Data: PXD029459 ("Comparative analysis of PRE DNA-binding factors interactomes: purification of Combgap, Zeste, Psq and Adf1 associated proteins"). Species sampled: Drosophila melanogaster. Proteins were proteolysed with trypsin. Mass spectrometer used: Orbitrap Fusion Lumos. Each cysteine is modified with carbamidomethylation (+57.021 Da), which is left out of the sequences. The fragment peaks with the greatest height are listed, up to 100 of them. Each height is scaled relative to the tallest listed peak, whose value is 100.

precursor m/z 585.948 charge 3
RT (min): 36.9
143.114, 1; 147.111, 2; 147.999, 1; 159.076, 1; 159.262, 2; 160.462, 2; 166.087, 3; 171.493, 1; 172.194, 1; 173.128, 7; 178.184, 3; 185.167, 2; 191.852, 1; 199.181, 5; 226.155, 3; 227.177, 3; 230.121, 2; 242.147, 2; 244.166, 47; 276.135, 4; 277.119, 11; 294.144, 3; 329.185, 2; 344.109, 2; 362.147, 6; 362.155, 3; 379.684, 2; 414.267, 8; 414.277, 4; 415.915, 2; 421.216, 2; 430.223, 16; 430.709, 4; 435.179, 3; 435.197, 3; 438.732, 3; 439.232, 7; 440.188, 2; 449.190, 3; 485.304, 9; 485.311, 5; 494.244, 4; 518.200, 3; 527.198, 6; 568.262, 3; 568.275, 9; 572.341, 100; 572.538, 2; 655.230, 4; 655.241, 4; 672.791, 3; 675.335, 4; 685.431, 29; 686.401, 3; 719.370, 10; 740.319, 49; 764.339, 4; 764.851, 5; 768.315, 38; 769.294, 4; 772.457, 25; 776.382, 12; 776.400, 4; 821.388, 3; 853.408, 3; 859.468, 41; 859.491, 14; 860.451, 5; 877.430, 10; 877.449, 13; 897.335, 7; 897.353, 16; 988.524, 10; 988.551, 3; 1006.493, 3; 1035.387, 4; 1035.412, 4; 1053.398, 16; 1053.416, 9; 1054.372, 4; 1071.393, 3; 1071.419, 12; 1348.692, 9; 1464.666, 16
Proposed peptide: GQDHCGIESSISAGLPK 99%
Intensity explained: 56%
Bond coverage: 10 of 16
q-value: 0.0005
From protein: Cathepsin B, isoform A (CtsB, Q9VY87)
Measured neutral mass: 1754.822 Da
Annotation: y6 at 572.341, a7 at 740.319, y2 at 244.166, b7 at 768.315, y7 at 685.431, y8 at 772.457, b10-H2O at 1053.398, b8 at 897.353, y9 at 859.491, b10 at 1071.419, y10 at 988.524, y14-H2O^2 at 719.370, y4 at 414.267, b10-H2O^2 at 527.198, y5 at 485.311, b6 at 655.230, b10-NH3 at 1054.372, y2-H2O at 226.155, internal ISAG at 329.185, y1 at 147.111, internal SA at 159.076